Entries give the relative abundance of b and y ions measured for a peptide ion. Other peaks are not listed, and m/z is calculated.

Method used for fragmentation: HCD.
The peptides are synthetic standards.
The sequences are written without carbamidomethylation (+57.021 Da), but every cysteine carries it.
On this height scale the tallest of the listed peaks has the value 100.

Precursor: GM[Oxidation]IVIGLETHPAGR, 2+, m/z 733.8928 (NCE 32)
(175.119, 10.00) y1
(205.064, 60.99) b2
(232.140, 3.00) y2
(303.178, 3.00) y3
(318.148, 68.99) b3
(400.230, 38.99) y4
(417.217, 30.00) b4
(469.246, 8.00) y9++
(525.788, 11.00) y10++
(530.301, 5.00) b5
(537.289, 11.00) y5
(575.322, 10.00) y11++
(587.322, 3.00) b6
(631.864, 5.00) y12++
(638.337, 21.00) y6
(767.379, 23.00) y7
(880.464, 15.00) y8
(937.485, 100.00) y9
(1050.569, 79.00) y10
(1067.555, 3.00) b10
(1149.637, 26.00) y11
(1262.722, 9.00) y12

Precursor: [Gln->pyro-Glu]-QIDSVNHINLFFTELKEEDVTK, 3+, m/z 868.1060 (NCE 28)
(147.113, 93.99) y1
(248.160, 66.02) y2
(340.150, 35.01) b3
(347.229, 58.01) y3
(427.182, 32.01) b4
(481.264, 40.99) y8++
(559.285, 58.01) b10++
(596.309, 36.01) y10++
(669.843, 29.00) y11++
(720.341, 52.00) y6
(777.353, 41.99) b7
(848.436, 83.98) y7
(890.437, 37.01) b8
(913.483, 64.99) y15++
(961.520, 37.99) y8
(982.012, 42.99) y16++
(1004.480, 64.01) b9
(1039.034, 30.00) y17++
(1090.563, 37.01) y9
(1117.564, 100.00) b10
(1128.545, 81.01) b19++
(1191.610, 62.01) y10
(1264.632, 64.01) b11
(1338.679, 32.01) y11
(1411.700, 41.99) b12
(1485.747, 30.00) y12

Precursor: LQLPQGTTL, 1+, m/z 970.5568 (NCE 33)
(233.150, 3.00) y2
(242.150, 31.01) b2
(355.234, 7.00) b3
(519.277, 5.00) y5
(616.330, 100.00) y6
(637.367, 2.00) b6
(729.414, 18.01) y7
(738.414, 2.00) b7
(839.462, 1.00) b8

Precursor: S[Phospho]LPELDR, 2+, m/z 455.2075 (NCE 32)
(175.119, 9.00) y1
(290.146, 3.00) y2
(315.166, 100.00) y5++
(403.230, 18.99) y3
(532.273, 28.00) y4
(629.325, 75.00) y5
(742.409, 1.00) y6

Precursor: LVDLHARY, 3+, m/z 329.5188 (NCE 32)
(182.081, 6.00) y1
(213.160, 2.00) b2
(273.643, 100.00) y4++
(328.187, 2.00) b3
(330.185, 17.00) y5++
(338.182, 13.00) y2
(387.698, 15.00) y6++
(409.219, 89.01) y3
(437.233, 5.00) y7++
(546.278, 87.01) y4
(659.362, 34.01) y5
(774.389, 37.99) y6

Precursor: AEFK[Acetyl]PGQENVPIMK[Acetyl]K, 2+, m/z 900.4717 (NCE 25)
(147.113, 2.00) y1
(201.087, 4.00) b2
(317.218, 5.00) y2
(348.155, 5.00) b3
(448.259, 6.00) y3
(518.261, 26.00) b4
(641.845, 33.01) y11++
(658.396, 33.01) y5
(726.898, 18.01) y12++
(757.464, 2.00) y6
(800.432, 6.00) y13++
(871.507, 4.00) y7
(929.436, 1.00) b8
(1000.550, 5.00) y8
(1128.608, 1.00) y9
(1142.548, 10.00) b10
(1185.630, 4.00) y10
(1282.682, 100.00) y11
(1352.684, 1.00) b12
(1452.788, 1.00) y12

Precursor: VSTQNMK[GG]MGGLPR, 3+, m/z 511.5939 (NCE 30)
(175.119, 4.00) y1
(187.108, 17.00) b2
(272.172, 28.00) y2
(315.673, 2.00) y6++
(385.256, 4.00) y3
(416.214, 1.00) b4
(436.742, 11.00) y7++
(442.277, 18.01) y4
(499.299, 100.00) y5
(502.262, 8.00) y8++
(530.257, 4.00) b5
(559.284, 7.00) y9++
(623.313, 7.00) y10++
(630.339, 95.02) y6
(661.297, 7.00) b6
(673.837, 16.00) y11++
(717.353, 24.00) y12++
(872.477, 20.00) y7
(903.435, 4.00) b7
(1003.518, 9.00) y8
(1117.561, 13.00) y9
(1245.619, 2.00) y10

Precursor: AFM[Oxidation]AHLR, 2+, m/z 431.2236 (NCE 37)
(175.119, 54.39) y1
(219.113, 25.00) b2
(248.653, 7.35) y4++
(288.203, 29.42) y2
(322.171, 10.30) y5++
(366.148, 5.88) b3
(395.705, 4.41) y6++
(425.262, 42.65) y3
(496.299, 100.00) y4
(643.334, 22.06) y5

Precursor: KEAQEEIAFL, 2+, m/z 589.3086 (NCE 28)
(132.102, 16.00) y1
(279.170, 47.00) y2
(329.182, 1.00) b3
(350.207, 3.00) y3
(358.167, 4.00) b6++
(414.709, 6.00) b7++
(450.227, 5.00) b8++
(457.241, 2.00) b4
(523.761, 1.00) b9++
(586.283, 3.00) b5
(715.326, 22.00) b6
(828.410, 34.01) b7
(899.447, 100.00) b8
(1046.515, 26.00) b9

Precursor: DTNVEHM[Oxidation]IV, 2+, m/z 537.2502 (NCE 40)
(118.086, 65.14) y1
(217.082, 100.00) b2
(231.170, 12.79) y2
(331.125, 50.00) b3
(378.206, 24.41) y3
(430.193, 16.28) b4
(515.265, 51.17) y4
(559.236, 10.47) b5
(644.307, 15.11) y5
(696.295, 44.19) b6
(743.376, 13.95) y6
(843.330, 22.09) b7
(857.419, 11.63) y7

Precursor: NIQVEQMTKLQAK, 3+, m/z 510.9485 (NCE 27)
(147.113, 5.00) y1
(218.150, 5.00) y2
(228.134, 23.00) b2
(346.208, 3.00) y3
(356.193, 5.00) b3
(410.241, 2.00) y7++
(459.293, 4.00) y4
(474.271, 6.00) y8++
(538.792, 15.00) y9++
(587.388, 3.00) y5
(588.326, 42.99) y10++
(652.356, 100.00) y11++
(657.348, 3.00) b11++
(688.435, 7.00) y6
(708.898, 5.00) y12++
(819.476, 7.00) y7
(947.534, 5.00) y8
(1076.577, 9.00) y9
(1185.630, 3.00) b10

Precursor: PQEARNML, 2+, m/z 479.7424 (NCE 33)
(132.102, 15.00) y1
(226.119, 25.00) b2
(291.653, 4.00) b5++
(348.675, 7.00) b6++
(355.161, 6.00) b3
(414.195, 5.00) b7++
(533.286, 4.00) y4
(604.324, 32.01) y5
(696.342, 4.00) b6
(733.366, 87.99) y6
(861.425, 100.00) y7

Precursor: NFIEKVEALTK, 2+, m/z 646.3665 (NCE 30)
(147.113, 29.00) y1
(248.160, 60.01) y2
(361.245, 21.00) y3
(432.282, 45.00) y4
(459.269, 5.00) y8++
(515.811, 6.00) y9++
(561.324, 64.01) y5
(589.345, 81.98) y10++
(632.340, 18.99) b5
(660.393, 100.00) y6
(731.409, 14.00) b6
(788.488, 4.00) y7
(860.451, 10.00) b7
(917.530, 10.00) y8
(931.488, 11.00) b8
(1044.572, 13.00) b9
(1145.620, 11.00) b10
(1177.683, 2.00) y10

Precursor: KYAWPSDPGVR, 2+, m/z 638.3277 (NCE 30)
(175.119, 4.00) y1
(292.166, 5.00) b2
(363.203, 5.00) b3
(364.190, 2.00) y7++
(428.262, 100.00) y4
(457.230, 2.00) y8++
(549.282, 15.00) b4
(630.321, 3.00) y6
(727.373, 46.00) y7
(848.394, 24.00) b7
(913.453, 12.00) y8
(984.490, 20.00) y9
(1147.553, 10.00) y10